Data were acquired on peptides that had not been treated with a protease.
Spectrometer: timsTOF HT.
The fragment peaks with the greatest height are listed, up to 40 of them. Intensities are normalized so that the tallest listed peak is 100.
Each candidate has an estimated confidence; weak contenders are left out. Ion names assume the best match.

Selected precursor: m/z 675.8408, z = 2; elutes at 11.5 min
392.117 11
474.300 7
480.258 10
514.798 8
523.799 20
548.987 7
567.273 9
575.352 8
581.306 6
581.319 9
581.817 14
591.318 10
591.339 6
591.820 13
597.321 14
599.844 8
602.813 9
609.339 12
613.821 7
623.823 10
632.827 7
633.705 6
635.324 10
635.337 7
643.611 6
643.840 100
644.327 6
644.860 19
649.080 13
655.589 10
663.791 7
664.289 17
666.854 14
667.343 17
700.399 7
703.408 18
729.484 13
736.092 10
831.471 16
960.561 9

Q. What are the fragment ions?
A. 643.84: p-CH4SO++, 523.80: y9++, 703.41: y6, 831.47: y7, 392.12: b3, 581.32: y10++, 575.35: y5, 514.80: y9-H2O++, 474.30: y4

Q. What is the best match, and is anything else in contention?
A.
#1 (ac)-M(ox)DSKQQTVRLS [99%]

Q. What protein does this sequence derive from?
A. Estradiol 17 beta-dehydrogenase 5 (Akr1c6, P70694), residues 1 to 11.

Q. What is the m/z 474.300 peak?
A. m/z: 474.300 | Ion: y4 | Description: the last 4 residues (VRLS), charge 1+

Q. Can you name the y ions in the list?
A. y4, y5, y6, y7, y9 and y10.

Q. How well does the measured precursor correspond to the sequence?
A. m/z (calc) = 675.8377; error = +4.5 ppm.